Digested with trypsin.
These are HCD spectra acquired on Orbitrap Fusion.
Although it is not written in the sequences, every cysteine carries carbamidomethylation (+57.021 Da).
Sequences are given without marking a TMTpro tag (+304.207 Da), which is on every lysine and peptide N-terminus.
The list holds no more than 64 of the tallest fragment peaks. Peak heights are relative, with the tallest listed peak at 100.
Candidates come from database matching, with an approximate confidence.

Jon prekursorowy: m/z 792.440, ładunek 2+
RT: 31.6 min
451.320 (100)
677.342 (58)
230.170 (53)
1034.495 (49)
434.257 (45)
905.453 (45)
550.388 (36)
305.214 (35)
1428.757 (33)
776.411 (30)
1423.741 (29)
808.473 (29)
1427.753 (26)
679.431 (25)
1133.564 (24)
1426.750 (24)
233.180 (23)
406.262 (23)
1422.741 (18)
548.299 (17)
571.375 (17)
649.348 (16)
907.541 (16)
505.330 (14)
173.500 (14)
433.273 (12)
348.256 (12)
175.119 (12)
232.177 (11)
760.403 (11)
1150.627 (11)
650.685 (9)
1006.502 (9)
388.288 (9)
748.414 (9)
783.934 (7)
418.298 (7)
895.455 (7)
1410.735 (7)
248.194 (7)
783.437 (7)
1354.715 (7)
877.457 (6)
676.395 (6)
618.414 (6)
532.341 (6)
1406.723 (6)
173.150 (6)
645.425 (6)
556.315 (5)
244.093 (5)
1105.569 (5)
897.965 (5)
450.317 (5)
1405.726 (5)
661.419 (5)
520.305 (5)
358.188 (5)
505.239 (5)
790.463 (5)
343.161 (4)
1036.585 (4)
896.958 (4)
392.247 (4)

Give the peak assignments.
244.093 is NE internal, 305.214 is intact tag, 343.161 is NEV internal, 406.262 is a1, 434.257 is b1, 451.320 is y1, 520.305 is a2, 548.299 is b2, 550.388 is y2, 649.348 is a3, 661.419 is y3-H2O, 677.342 is b3, 679.431 is y3, 748.414 is a4, 776.411 is b4, 783.437 is p-H2O++, 783.934 is p-NH3++, 790.463 is y4-H2O, 808.473 is y4, 877.457 is a5, 905.453 is b5, 907.541 is y5, 1006.502 is a6, 1034.495 is b6, 1036.585 is y6, 1105.569 is a7, 1133.564 is b7, 1150.627 is y7

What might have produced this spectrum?
ENEVEEVK (prob. 0.99)

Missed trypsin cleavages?
Count: 0.

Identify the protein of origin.
SERPINE1 mRNA-binding protein 1 (Serbp1, Q6AXS5), residues 273 to 280.

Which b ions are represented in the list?
b1, b2, b3, b4, b5, b6 and b7.